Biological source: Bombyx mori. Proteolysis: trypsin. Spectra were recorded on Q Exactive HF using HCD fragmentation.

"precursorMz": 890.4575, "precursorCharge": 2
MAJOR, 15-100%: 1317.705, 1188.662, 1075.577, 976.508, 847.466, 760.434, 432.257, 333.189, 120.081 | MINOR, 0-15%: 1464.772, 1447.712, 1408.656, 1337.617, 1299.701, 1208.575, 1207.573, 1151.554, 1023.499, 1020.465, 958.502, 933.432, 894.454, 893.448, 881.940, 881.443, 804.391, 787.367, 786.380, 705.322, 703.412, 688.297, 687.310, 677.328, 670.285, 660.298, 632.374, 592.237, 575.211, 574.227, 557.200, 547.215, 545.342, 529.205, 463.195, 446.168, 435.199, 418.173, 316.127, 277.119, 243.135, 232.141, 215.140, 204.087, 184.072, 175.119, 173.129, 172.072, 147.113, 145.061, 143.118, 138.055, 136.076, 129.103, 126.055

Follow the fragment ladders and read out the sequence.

Precursor m/z 890.4575 at 2+ works out to 1778.900 Da neutral mass.

y series, read from the C-terminus, beginning at water plus a proton (19.018):
y1 175.119: +156.101 = R
y2 232.141: +57.022 = G
y3 333.189: +101.048 = T
y4 432.257: +99.068 = V
y5 545.342: +113.085 = L/I
y6 632.374: +87.032 = S
y7 703.412: +71.038 = A
y8 760.434: +57.022 = G
y9 847.466: +87.032 = S
y10 976.508: +129.042 = E
y11 1075.577: +99.069 = V
y12 1188.662: +113.085 = L/I
y13 1317.705: +129.043 = E
y14 1464.772: +147.067 = F
Intact peptide (MH+) less the final y ion: 315.14 = a gap (could be E + W, in either order)

b series, N-terminal end first, starting from the mass of a proton (1.007):
b2 145.061: +144.054 = a gap (could be G + S, in either order)
b4 316.127: +171.066 = a gap (could be G + N, in either order)
b5 463.195: +147.068 = F
b6 592.237: +129.042 = E
b7 705.322: +113.085 = L/I
b8 804.391: +99.069 = V
b9 933.432: +129.041 = E
b10 1020.465: +87.033 = S
b ion 1447.712: +427.247 = an unassigned stretch
Delta mass, final b ion to full peptide (MH+ minus water): 314.19 = a gap (could be K + W, in either order)

That gives [144.054][171.066]FELVESGASLVTGR; these steps do not settle the rest. Read L as L or I.

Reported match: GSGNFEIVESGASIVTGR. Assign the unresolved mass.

144.054 = GS (calculated 144.053)
171.066 = GN (calculated 171.064)
Its calculated mass is 1778.880 Da, and the precursor gives 1778.900.

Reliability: 0.99
Fragment ions: {"immonium F": 120.081, "b2": 145.061, "internal GN": 172.072, "y1": 175.119, "b3-H2O": 184.072, "internal EI-CO": 215.140, "y2": 232.141, "internal EI": 243.135, "internal FE": 277.119, "b4": 316.127, "y3": 333.189, "y4": 432.257, "a5": 435.199, "b5-NH3": 446.168, "b5": 463.195, "y5": 545.342, "b6-H2O": 574.227, "b6-NH3": 575.211, "b6": 592.237, "y6": 632.374, "a7": 677.328, "b7-H2O": 687.310, "b7-NH3": 688.297, "y7": 703.412, "b7": 705.322, "y8": 760.434, "b8-H2O": 786.380, "b8-NH3": 787.367, "b8": 804.391, "y9": 847.466, "precursor-H2O²⁺": 881.443, "precursor-NH3²⁺": 881.940, "b9": 933.432, "y10-H2O": 958.502, "y10": 976.508, "b10": 1020.465, "y11": 1075.577, "y12": 1188.662, "y13-H2O": 1299.701, "y13": 1317.705, "b15": 1447.712, "y14": 1464.772}